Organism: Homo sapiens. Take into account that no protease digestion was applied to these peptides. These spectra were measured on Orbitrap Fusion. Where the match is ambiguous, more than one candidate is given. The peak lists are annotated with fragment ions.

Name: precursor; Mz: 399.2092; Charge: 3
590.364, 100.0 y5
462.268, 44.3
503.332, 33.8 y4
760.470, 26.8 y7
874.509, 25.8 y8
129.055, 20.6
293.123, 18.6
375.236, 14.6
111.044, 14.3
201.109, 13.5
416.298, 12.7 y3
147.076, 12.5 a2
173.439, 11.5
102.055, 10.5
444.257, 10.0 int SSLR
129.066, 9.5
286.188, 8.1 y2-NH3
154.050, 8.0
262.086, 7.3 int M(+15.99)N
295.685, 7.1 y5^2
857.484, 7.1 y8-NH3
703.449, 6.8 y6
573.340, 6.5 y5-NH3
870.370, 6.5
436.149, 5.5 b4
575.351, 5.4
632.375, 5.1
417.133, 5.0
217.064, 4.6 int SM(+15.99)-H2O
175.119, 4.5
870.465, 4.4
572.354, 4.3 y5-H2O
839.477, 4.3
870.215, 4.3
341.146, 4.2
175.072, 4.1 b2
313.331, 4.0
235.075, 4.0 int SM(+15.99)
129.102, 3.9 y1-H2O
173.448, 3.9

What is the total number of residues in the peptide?
It contains 11 residues.

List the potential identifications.
SSM(+15.99)NGLSSLRK [near certain]

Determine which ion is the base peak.
m/z 590.364 = y5; the last 5 residues (SSLRK), charge 1+.

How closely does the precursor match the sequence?
We calculate m/z 399.2082, so the error is +2.6 ppm.